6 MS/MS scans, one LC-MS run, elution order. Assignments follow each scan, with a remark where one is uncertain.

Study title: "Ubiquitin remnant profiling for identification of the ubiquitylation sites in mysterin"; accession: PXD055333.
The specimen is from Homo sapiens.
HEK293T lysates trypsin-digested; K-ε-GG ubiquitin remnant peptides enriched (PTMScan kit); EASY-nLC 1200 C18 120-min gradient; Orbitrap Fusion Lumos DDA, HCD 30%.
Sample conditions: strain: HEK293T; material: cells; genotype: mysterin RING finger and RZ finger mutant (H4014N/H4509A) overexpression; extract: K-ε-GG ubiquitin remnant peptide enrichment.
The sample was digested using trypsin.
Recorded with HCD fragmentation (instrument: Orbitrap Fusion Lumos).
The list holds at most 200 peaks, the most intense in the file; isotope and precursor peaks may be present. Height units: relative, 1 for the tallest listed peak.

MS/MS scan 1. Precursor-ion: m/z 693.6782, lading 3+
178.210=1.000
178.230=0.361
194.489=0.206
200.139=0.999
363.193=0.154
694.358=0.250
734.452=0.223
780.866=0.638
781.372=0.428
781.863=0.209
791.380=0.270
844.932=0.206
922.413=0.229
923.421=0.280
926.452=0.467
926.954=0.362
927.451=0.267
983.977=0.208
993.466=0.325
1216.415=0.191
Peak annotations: a2 = 200.139, y13^2 = 780.866, y15^2 = 926.452, y13^2 M+1 = 781.372, y15^2 M+1 = 926.954, y9 = 993.466, y7 = 791.380, y15^2 M+2 = 927.451, y8 = 922.413, y14^2 = 844.932, y3 = 363.193
Best candidate: NIYKPNNK(+114.04)AMADELSEK
Probability correct: 70%
Competing matches: NIYK(+114.04)PNNKAMADELSEK (20%)
Taxon: Homo sapiens
Observed mass: 2078.013 Da

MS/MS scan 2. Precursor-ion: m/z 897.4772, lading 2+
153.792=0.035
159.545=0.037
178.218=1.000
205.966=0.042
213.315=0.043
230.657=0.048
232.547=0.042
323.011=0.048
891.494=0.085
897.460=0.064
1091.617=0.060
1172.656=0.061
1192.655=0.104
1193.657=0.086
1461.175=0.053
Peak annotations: y11 = 1192.655, y11 M+1 = 1193.657, y8 = 891.494, y10 = 1091.617
Best candidate: ATEGK(+114.04)TSLSALTQLMK selected as M+1
Probability correct: 60%
Competing matches: none
Observed mass: 1792.940 Da (M+1 peak)

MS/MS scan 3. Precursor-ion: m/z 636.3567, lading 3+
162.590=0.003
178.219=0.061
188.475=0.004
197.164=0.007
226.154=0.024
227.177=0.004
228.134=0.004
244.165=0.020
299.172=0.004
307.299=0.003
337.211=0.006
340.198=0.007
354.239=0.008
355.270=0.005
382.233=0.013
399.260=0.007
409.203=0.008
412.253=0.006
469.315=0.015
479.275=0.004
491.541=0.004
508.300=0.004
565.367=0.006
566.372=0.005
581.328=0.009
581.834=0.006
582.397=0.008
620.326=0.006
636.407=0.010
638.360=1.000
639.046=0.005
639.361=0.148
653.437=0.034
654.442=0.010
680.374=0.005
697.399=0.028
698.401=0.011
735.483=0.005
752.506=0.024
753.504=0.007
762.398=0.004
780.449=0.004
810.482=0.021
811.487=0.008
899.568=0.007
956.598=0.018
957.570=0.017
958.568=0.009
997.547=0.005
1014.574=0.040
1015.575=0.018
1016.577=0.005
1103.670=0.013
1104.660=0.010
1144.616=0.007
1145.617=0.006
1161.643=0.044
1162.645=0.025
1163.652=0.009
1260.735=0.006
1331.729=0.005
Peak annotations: none
Best candidate: no reliable match
Observed mass: 1906.048 Da

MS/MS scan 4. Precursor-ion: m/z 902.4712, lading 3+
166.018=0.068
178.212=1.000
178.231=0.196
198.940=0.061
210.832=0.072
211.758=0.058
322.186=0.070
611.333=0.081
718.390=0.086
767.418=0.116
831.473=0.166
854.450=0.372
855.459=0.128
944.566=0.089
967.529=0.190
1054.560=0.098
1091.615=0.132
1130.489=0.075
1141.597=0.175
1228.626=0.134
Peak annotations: y7 = 854.450, y8 = 967.529, y10 = 1141.597, b8 = 831.473, y11 = 1228.626, b10 = 1091.615, y7 M+1 = 855.459, y6 = 767.418, y9 = 1054.560, b9 = 944.566, b7 = 718.390, y4 = 611.333, y2 = 322.186
Best candidate: KNAFASVILFGTNNSSSISGVW(+3.99)VFR
Probability correct: 85%
Competing matches: none
Molecular formula: C123H189N33O36
Taxon: Homo sapiens
Observed mass: 2704.392 Da

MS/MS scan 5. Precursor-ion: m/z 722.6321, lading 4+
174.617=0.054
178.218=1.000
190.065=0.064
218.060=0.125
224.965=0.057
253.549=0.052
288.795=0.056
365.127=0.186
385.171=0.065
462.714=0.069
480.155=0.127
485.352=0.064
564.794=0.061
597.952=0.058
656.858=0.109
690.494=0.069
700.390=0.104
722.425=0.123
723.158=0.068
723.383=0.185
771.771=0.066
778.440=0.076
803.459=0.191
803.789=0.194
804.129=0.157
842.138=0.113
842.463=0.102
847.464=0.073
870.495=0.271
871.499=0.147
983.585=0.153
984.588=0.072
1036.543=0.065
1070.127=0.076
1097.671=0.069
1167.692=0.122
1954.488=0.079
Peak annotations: y7 = 870.495, y22^3 M+1 = 803.789, y22^3 = 803.459, b3 = 365.127, y22^3 M+2 = 804.129, y8 = 983.585, y7 M+1 = 871.499, b4 = 480.155, b2 = 218.060, y10 = 1167.692, y5 = 700.390, y8 M+1 = 984.588, internal DPTA = 385.171, a2 = 190.065, b17^3 = 597.952
Best candidate: C(+57.02)GFDPTADSLHVGHLLALLGLFHLQR
Probability correct: 90%
Competing matches: none
Molecular formula: C131H203N37O35S
Taxon: Homo sapiens
Observed mass: 2886.499 Da

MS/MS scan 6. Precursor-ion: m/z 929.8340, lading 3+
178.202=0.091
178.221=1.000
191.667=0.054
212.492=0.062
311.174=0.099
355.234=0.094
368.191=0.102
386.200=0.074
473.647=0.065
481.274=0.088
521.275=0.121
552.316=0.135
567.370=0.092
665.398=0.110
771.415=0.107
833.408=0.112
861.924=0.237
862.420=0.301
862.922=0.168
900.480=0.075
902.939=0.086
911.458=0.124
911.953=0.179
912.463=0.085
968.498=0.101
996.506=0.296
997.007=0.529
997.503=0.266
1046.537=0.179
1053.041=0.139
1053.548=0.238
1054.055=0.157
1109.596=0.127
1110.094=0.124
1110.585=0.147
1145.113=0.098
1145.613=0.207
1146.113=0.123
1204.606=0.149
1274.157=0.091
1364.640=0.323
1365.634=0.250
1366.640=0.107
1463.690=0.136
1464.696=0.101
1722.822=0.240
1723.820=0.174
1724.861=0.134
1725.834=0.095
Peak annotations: y18^2 M+1 = 997.007, y11 = 1364.640, y15^2 M+1 = 862.420, y18^2 = 996.506, y18^2 M+2 = 997.503, y11 M+1 = 1365.634, y15 = 1722.822, y19^2 M+1 = 1053.548, y15^2 = 861.924, y21^2 M+1 = 1145.613, y8 = 1046.537, y16^2 M+1 = 911.953, y15 M+1 = 1723.820, y15^2 M+2 = 862.922, y19^2 M+2 = 1054.055, y10 = 1204.606, y19^2 = 1053.041, y12 = 1463.690, b7-H2O = 552.316, y20^2 = 1109.596, y20^2 M+1 = 1110.094, y16^2 = 911.458, y21^2 M+2 = 1146.113, y4 = 521.275, y14^2 = 833.408, b8-H2O = 665.398, y6 = 771.415, y11 M+2 = 1366.640, b5-H2O = 368.191, y12 M+1 = 1464.696, y21^2 = 1145.113, internal ALLG = 355.234, b6-H2O = 481.274, y16-NH3^2 = 902.939, b5 = 386.200
Best candidate: GALGSIALLGLVGTTVC(+57.02)SAFQHLGW(+31.99)VK
Probability correct: 85%
Competing matches: none
Molecular formula: C126H203N33O36S
Taxon: Homo sapiens
Observed mass: 2786.480 Da